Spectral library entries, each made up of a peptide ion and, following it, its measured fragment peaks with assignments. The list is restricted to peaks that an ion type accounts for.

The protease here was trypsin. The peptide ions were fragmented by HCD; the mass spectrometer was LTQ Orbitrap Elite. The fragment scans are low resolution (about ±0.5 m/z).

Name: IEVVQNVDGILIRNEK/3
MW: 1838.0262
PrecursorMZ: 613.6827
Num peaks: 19
215.19 46 a(2)
243.13 74 b(2)
342.19 20 b(3)
441.25 9 b(4)
472.00 12 y(8) 2+
546.38 11 y(4)
579.24 11 y(10) 2+
636.06 13 y(11) 2+
700.06 45 y(12) 2+
749.64 61 y(13) 2+
772.52 12 y(6)
773.41 7 y(6) iso1
799.23 100 y(14) 2+
854.72 9 y(15)-H2O 2+
863.74 36 y(15) 2+
942.65 17 y(8)
943.62 10 y(8) iso1
1057.67 15 y(9)
1058.65 11 y(9) iso1
Confidence: very strong